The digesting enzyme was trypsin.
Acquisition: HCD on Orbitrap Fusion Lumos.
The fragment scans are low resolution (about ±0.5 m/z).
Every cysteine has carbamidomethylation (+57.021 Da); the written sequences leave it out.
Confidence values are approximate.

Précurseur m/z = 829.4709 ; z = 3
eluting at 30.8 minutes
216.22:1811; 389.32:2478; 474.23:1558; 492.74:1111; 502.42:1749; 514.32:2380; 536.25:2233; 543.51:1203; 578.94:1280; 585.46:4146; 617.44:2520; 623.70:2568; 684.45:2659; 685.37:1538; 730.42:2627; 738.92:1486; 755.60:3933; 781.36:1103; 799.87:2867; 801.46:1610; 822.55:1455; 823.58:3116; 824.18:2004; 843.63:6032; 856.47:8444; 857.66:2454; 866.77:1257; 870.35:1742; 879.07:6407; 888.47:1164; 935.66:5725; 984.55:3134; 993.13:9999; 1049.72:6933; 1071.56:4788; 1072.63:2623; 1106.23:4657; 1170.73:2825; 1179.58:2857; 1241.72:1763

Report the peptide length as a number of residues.
25 amino acid residues.

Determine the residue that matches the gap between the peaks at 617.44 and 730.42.
It works out to 112.98, which fits leucine or isoleucine (L/I) (residue mass 113.08).

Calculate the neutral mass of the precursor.
Multiplying (m/z − 1.00728) by 3 gives a neutral mass of 2485.391 Da.

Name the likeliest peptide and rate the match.
KFLIDLASGGTAAAVSKTAVAPIER (99%)

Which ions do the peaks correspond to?
b3 = 389.32, y9^2 or b10-H2O^2 = 492.74, b4 = 502.42, y4 = 514.32, y10^2 = 536.25, b12-H2O^2 = 578.94, y5 = 585.46, b5 = 617.44, b13^2 = 623.70, y6 = 684.45, y6 isotope = 685.37, b6 = 730.42, y7 = 755.60, y17^2 = 799.87, b7 = 801.46, precursor-H2O^3 = 823.58, y18^2 = 843.63, y8 = 856.47, y8 isotope = 857.66, b18^2 = 866.77, y19^2 = 879.07, b8 = 888.47, y20^2 = 935.66, y9 = 984.55, y21^2 = 993.13, y22^2 = 1049.72, y10 = 1071.56, y10 isotope = 1072.63, y23^2 = 1106.23, y11 = 1170.73, y24^2 = 1179.58, y12 = 1241.72

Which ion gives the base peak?
The peak at m/z 993.13 is the ion y21^2, which here means the last 21 residues (DLASGGTAAAVSKTAVAPIER), charge 2+.

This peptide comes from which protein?
ADP/ATP translocase (ant-1.4, G5EFU2), residues 24 to 48; the same sequence is also encoded elsewhere (other genes: 3).

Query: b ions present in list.
b3, b4, b5, b6, b7, b8, b13 and b18.

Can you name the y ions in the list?
y4, y5, y6, y7, y8, y9, y10, y11, y12, y17, y18, y19, y20, y21, y22, y23 and y24.